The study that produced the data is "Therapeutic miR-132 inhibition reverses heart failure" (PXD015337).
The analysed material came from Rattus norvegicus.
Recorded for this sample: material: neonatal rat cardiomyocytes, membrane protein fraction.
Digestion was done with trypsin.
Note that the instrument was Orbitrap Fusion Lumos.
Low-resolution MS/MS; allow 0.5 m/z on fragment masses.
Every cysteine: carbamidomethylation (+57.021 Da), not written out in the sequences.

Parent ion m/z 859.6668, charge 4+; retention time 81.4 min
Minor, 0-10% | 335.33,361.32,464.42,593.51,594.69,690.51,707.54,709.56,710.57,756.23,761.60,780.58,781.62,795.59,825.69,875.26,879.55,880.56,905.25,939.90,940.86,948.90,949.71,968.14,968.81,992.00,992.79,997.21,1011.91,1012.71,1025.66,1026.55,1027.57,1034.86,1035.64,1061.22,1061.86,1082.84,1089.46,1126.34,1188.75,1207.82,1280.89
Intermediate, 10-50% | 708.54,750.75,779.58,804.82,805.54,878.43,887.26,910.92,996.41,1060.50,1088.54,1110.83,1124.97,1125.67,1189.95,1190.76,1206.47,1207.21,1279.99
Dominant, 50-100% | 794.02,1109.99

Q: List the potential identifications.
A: LYSEEKPLEAVPHLEAALQEYFVADEECR, probability 99%

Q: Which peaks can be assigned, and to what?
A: y2 at 335.33, y3 at 464.42, y4 at 593.51, y4 M+1 at 594.69, y5-H2O at 690.51, y5 at 708.54, y5 M+1 at 709.56, b6 at 750.75, y6-H2O at 761.60, y6 at 779.58, y6 M+1 at 780.58, b17^2 at 939.90, b18^2 at 996.41, y8 at 1025.66, y8 M+1 at 1026.55, b19^2 at 1060.50, b20^2 at 1124.97, y9 at 1188.75, b21^2 at 1206.47, b22^2 at 1279.99

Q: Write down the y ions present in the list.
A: y2, y3, y4, y5, y6, y8 and y9.

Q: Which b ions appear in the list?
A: b6, b17, b18, b19, b20, b21 and b22.

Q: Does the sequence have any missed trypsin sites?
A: It has none.